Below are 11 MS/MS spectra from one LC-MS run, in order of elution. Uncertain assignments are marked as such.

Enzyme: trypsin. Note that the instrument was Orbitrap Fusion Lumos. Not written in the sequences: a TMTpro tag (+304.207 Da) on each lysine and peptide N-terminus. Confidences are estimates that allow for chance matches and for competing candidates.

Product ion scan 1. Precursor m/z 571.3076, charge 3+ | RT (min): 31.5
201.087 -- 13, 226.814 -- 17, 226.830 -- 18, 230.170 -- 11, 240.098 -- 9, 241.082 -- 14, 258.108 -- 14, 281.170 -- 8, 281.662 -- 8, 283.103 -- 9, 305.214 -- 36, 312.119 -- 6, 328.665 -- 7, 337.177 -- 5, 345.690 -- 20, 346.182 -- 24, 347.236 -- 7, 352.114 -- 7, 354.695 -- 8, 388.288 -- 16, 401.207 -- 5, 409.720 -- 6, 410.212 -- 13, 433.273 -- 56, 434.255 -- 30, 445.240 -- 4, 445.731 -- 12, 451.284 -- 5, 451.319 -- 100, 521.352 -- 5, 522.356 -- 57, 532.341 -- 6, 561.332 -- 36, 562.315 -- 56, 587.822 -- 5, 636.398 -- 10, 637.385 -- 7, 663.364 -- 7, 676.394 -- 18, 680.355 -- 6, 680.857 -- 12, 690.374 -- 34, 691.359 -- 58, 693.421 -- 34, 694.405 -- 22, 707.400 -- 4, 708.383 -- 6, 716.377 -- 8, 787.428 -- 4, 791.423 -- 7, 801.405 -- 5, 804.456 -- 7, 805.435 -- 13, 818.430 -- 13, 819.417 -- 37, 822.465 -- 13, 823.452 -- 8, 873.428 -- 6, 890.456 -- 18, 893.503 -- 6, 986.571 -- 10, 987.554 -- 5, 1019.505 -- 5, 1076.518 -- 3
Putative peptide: QQ(+0.98)EQAEGNAK, probability 0.45; alternatively Q(+0.98)QEQAEGNAK, probability 0.40; alternatively QQEQ(+0.98)AEGNAK, probability 0.10
The peaks do not settle the modification site.
Taxon: Bdellovibrio bacteriovorus
Assigned peaks under the best match: 451.32 (y1); 691.36 (b3); 522.36 (y2); 562.32 (b2); 433.27 (b1); 819.42 (b4); 305.21 (cleaved tag); 693.42 (y4); 676.39 (y4-NH3); 890.46 (b5); 258.11 (int(EQ)); 805.44 (y5-NH3); 822.47 (y5); 201.09 (int(AE)); 636.40 (y3); 240.10 (int(EQ-H2O)); 663.36 (a3); 804.46 (y5-H2O); 791.42 (a4); 873.43 (b5-NH3); 893.50 (y6); 801.41 (b4-H2O); 1019.51 (b6); 1076.52 (b7)

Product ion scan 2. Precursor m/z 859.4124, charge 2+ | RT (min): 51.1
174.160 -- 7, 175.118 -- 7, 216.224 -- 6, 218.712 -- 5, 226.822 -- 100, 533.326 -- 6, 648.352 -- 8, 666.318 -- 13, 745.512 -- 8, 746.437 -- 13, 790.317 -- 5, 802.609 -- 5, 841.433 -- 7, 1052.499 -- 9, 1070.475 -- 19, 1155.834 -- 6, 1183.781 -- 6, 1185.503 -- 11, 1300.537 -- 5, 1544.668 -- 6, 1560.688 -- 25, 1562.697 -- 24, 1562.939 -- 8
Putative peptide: LDDTSSEFNTQ(+0.98)R, probability 0.50; alternatively LDDTSSEFN(+0.98)TQR, probability 0.30
The peaks do not settle the modification site.
Assigned peaks under the best match: 1070.48 (y9); 666.32 (y5); 1185.50 (y10); 1052.50 (b7); 648.35 (b3); 175.12 (y1); 533.33 (b2); 1300.54 (y11)

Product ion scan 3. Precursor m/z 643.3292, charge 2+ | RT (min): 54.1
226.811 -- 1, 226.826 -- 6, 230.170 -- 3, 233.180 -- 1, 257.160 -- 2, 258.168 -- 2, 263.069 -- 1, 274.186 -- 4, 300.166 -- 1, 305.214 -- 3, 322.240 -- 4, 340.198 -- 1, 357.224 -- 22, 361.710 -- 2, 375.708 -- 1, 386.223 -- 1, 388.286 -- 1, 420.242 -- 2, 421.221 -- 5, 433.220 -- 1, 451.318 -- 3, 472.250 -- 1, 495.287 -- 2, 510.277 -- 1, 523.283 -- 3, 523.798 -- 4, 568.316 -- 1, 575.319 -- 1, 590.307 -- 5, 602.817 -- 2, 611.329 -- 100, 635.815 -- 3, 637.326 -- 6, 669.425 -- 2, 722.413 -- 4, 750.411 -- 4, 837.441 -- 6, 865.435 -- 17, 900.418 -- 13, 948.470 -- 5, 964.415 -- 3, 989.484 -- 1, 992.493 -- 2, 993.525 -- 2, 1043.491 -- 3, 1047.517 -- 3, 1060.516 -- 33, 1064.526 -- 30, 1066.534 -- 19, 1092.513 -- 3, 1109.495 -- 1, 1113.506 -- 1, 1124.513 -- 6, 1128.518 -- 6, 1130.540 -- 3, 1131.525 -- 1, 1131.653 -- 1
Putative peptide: W(+31.99)NIDM(+15.99)VR, probability 0.40
Assigned peaks: 611.33 (parent-CH4SO^2); 357.22 (y3-CH4SO); 865.44 (b4); 637.33 (b2); 837.44 (a4); 421.22 (y3); 948.47 (b5-CH4SO); 722.41 (a3); 750.41 (b3); 274.19 (y2); 523.28 (b1); 305.21 (cleaved tag); 495.29 (a1); 257.16 (y2-NH3); 472.25 (y4-CH4SO)

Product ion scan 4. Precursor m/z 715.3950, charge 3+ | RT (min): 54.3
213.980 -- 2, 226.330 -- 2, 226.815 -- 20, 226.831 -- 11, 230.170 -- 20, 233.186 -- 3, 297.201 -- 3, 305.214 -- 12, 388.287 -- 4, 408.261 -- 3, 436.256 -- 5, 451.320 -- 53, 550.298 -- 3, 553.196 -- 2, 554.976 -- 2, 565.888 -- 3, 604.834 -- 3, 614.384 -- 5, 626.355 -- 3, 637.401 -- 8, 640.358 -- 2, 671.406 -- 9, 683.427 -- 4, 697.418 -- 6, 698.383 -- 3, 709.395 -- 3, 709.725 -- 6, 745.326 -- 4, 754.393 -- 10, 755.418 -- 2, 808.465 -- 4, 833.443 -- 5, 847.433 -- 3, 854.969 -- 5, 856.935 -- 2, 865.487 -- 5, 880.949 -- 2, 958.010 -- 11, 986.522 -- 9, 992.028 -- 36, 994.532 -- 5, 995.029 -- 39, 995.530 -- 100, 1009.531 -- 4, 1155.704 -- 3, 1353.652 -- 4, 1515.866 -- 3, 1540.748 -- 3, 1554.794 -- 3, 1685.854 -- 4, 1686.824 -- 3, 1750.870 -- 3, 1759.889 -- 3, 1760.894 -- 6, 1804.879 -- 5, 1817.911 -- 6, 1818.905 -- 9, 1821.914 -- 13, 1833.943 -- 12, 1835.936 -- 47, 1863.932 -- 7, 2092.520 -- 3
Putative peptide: MNKD(-18.01)EAGGNWK, probability 0.60; alternatively MNKDE(-18.01)AGGNWK, probability 0.25
The peaks do not settle the modification site.
Assigned peaks under the best match: 451.32 (y1); 305.21 (cleaved tag); 754.39 (b9^2); 637.40 (y2); 709.73 (parent-NH3^3); 436.26 (b1); 865.49 (y5); 854.97 (y10^2); 808.47 (y4); 847.43 (b10^2); 408.26 (a1); 550.30 (b2); 709.40 (parent-H2O^3); 604.83 (b5^2); 640.36 (b6^2)

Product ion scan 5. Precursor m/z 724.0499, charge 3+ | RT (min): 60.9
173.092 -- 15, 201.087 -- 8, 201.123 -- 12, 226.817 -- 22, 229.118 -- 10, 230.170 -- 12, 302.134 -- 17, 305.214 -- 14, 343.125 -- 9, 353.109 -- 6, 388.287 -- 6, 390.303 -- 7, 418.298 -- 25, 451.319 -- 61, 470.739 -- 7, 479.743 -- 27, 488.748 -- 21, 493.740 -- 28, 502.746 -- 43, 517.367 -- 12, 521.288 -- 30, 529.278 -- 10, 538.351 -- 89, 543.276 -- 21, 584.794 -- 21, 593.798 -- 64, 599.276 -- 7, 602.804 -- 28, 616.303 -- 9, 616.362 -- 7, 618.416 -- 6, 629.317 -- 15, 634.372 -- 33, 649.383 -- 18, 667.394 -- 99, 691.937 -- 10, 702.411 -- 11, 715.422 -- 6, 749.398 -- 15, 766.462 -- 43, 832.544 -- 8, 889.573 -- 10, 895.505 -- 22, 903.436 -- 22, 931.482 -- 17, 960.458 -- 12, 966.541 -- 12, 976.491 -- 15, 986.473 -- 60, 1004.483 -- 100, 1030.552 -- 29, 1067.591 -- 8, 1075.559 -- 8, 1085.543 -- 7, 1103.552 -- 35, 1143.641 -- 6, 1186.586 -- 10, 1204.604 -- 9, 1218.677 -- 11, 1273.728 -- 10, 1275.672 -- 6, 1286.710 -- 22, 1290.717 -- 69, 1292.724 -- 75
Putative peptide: SELDN(-17.03)GTVTAEVESK, probability 0.75
Assigned peaks: 1004.48 (b7); 667.39 (y3); 538.35 (y2); 451.32 (y1); 986.47 (b7-H2O); 766.46 (y4); 1103.55 (b8); 634.37 (b3); 521.29 (b2); 895.51 (y5); 903.44 (b6); 649.38 (y3-H2O); 302.13 (int(TAE)); 173.09 (int(TA)); 749.40 (b4); 976.49 (a7); 305.21 (cleaved tag); 966.54 (y6); 201.12 (int(TV)); 1186.59 (b9-H2O); 229.12 (int(LD)); 1204.60 (b9); 1067.59 (y7); 201.09 (int(AE)); 1075.56 (a8); 616.36 (b3-H2O); 1085.54 (b8-H2O)

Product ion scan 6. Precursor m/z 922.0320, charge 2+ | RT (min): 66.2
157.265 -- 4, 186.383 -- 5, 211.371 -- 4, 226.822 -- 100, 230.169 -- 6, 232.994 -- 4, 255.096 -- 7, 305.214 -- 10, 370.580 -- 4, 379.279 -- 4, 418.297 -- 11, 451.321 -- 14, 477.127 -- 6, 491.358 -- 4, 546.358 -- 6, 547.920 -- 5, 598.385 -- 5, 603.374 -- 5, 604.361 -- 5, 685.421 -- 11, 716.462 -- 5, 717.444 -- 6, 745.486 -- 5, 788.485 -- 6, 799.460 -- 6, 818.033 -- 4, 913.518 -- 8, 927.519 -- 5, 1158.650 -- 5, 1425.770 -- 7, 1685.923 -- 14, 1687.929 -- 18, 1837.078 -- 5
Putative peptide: LQ(+0.98)GIAQQNSFK, probability 0.40; alternatively LQGIAQ(+0.98)QNSFK, probability 0.20
The peaks do not settle the modification site.
Assigned peaks under the best match: 451.32 (y1); 418.30 (b1); 685.42 (y3); 305.21 (cleaved tag); 913.52 (parent-NH3^2); 1425.77 (y10); 717.44 (b4); 799.46 (y4); 788.49 (b5); 604.36 (b3); 598.39 (y2); 1158.65 (b8); 927.52 (y5)

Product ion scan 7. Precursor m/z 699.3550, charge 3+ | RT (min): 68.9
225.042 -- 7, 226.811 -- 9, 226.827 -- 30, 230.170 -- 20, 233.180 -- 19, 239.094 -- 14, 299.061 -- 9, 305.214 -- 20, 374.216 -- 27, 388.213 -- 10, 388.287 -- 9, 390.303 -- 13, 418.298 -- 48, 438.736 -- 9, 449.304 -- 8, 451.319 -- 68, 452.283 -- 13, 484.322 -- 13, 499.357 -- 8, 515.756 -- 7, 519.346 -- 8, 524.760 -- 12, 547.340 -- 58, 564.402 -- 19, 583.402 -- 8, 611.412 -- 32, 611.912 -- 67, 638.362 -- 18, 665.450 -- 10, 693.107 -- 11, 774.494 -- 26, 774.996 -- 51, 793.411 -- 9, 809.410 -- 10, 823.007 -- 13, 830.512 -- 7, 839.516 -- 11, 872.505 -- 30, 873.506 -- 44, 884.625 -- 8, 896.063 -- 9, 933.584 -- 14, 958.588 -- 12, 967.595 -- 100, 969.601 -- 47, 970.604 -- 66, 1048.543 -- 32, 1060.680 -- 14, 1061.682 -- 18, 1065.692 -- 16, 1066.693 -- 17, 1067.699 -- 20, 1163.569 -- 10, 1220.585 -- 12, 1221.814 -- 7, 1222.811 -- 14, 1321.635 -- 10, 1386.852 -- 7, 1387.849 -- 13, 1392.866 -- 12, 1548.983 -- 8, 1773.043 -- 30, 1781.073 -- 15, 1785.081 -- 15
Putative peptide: FWHTGN(+0.98)GYTNEPVLR, probability 0.90
Calculated mass: 2095.0448 Da | Precursor mass error: -0.8 ppm
Assigned peaks: 1048.54 (y9); 305.21 (cleaved tag); 638.36 (b2); 452.28 (b1); 484.32 (y4); 524.76 (b6^2); 1220.59 (y11); 1321.64 (y12); 1163.57 (y10); 388.21 (b3^2); 438.74 (b4^2); 515.76 (b6-H2O^2)

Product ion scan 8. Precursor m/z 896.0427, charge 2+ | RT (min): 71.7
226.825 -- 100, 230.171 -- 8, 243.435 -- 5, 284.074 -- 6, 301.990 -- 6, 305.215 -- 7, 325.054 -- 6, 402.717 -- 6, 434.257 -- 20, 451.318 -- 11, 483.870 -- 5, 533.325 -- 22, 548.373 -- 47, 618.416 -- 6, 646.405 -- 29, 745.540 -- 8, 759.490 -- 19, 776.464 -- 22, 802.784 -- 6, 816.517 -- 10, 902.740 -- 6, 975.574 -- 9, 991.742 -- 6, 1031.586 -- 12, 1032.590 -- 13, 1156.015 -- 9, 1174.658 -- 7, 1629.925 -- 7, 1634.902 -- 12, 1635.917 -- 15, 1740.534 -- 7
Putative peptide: EVIIGPTPMPK as its M+1 isotope, probability 0.99
Calculated mass: 1789.0669 Da | Taxon: Bdellovibrio bacteriovorus
Assigned peaks: 548.37 (y2); 646.41 (b3); 533.33 (b2); 776.46 (y4); 434.26 (b1); 759.49 (b4); 1032.59 (y7 iso1); 1031.59 (y7); 451.32 (y1); 816.52 (b5); 305.22 (cleaved tag); 618.42 (a3)

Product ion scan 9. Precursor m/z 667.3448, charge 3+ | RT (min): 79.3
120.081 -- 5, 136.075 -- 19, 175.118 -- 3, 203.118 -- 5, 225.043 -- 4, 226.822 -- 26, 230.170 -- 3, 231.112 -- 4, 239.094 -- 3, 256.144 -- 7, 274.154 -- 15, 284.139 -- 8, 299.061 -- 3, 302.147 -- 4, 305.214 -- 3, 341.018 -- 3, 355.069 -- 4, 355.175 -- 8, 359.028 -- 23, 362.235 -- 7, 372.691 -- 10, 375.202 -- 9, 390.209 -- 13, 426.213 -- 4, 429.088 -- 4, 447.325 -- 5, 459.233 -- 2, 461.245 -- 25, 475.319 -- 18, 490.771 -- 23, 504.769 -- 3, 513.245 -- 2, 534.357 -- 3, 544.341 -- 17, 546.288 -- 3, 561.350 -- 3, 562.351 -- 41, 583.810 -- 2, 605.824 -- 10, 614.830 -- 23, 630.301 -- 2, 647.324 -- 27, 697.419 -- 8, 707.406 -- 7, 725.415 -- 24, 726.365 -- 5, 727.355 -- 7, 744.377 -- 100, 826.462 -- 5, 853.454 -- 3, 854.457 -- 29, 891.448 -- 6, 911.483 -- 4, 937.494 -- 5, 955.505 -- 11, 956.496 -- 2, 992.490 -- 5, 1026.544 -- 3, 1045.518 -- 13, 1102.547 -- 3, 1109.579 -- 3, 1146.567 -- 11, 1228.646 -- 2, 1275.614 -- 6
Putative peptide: GISYETAT(-18.01)FPWAASGR, probability 0.65; alternatively GISYET(-18.01)ATFPWAASGR, probability 0.05
The peaks do not settle the modification site.
Assigned peaks under the best match: 744.38 (y7); 562.35 (b3); 854.46 (b5); 647.32 (y6); 461.25 (y5); 725.42 (b4); 136.08 (Imm-Y); 475.32 (b2); 544.34 (b3-H2O); 1045.52 (y10); 390.21 (y4); 1146.57 (y11); 955.51 (b6); 372.69 (y7^2); 284.14 (int(PW)); 697.42 (a4); 355.18 (int(PWA)); 256.14 (int(PW-CO)); 707.41 (b4-H2O); 362.24 (b1); 727.36 (y7-NH3); 891.45 (y8); 1275.61 (y12); 120.08 (Imm-F); 826.46 (a5); 447.33 (a2); 937.49 (b6-H2O); 726.37 (y7-H2O); 203.12 (int(T(-18.01)F-CO)); 231.11 (int(T(-18.01)F)); 302.15 (y3-NH3); 426.21 (int(PWAA)); 175.12 (y1); 1026.54 (b7); 534.36 (a3); 1109.58 (b8); 305.21 (cleaved tag); 630.30 (y6-NH3); 513.25 (int(PWAAS))

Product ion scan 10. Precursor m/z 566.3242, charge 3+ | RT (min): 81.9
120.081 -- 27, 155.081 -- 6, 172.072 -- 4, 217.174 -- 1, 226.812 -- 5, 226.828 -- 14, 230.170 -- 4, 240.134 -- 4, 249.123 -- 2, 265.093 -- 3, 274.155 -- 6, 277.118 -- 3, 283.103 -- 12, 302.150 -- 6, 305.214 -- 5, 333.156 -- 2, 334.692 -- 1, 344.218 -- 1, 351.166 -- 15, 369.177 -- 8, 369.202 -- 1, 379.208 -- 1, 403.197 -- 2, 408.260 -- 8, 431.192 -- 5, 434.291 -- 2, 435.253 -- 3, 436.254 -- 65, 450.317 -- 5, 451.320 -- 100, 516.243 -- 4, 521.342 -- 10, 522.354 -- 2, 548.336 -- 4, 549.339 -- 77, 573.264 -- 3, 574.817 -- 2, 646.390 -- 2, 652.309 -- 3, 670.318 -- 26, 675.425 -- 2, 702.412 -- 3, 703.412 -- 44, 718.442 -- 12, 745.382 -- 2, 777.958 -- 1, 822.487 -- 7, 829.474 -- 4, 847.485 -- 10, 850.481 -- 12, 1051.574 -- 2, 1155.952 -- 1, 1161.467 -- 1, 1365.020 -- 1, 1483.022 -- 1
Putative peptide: MIPGFED(-18.01)GIK, probability 0.85
Calculated mass: 1695.9515 Da | Precursor mass error: -0.4 ppm
Assigned peaks: 451.32 (y1); 549.34 (b2); 436.25 (b1); 703.41 (b4); 120.08 (Imm-F); 850.48 (b5); 718.44 (y4); 521.34 (a2); 847.49 (y5); 408.26 (a1); 822.49 (a5); 302.15 (int(PGF)); 155.08 (int(PG)); 305.21 (cleaved tag); 431.19 (int(PGFE)); 829.47 (y5-H2O); 277.12 (int(FE)); 249.12 (int(FE-CO)); 1051.57 (y7); 574.82 (y8^2); 434.29 (y1-NH3); 646.39 (b3)

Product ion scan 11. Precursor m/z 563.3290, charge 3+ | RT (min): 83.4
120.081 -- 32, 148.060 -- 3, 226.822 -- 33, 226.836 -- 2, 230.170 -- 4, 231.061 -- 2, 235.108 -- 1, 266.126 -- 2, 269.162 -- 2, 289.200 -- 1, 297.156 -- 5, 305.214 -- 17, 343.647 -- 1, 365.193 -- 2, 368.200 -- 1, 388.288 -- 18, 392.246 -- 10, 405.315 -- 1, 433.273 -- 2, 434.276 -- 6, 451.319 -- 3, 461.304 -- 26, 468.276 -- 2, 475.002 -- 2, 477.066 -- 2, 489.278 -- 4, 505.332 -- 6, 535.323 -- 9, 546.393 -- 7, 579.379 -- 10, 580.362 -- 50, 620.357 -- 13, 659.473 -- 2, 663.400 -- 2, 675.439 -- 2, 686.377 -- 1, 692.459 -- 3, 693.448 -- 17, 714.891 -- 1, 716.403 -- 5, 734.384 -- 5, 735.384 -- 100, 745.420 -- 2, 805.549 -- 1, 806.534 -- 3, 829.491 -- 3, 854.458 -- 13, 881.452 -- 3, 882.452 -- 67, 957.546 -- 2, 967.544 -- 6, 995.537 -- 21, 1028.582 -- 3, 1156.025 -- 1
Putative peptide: SLDDFLIKQ(+0.98), probability 0.99
Calculated mass: 1686.9689 Da | Precursor mass error: -2.2 ppm
Assigned peaks: 735.38 (b4); 882.45 (b5); 580.36 (y2); 120.08 (Imm-F); 995.54 (b6); 693.45 (y3); 305.21 (cleaved tag); 620.36 (b3); 854.46 (a5); 392.25 (b1); 546.39 (int(IK)); 505.33 (b2); 967.54 (a6); 806.53 (y4); 148.06 (y1); 659.47 (int(LIK)); 231.06 (int(DD)); 675.44 (y3-H2O)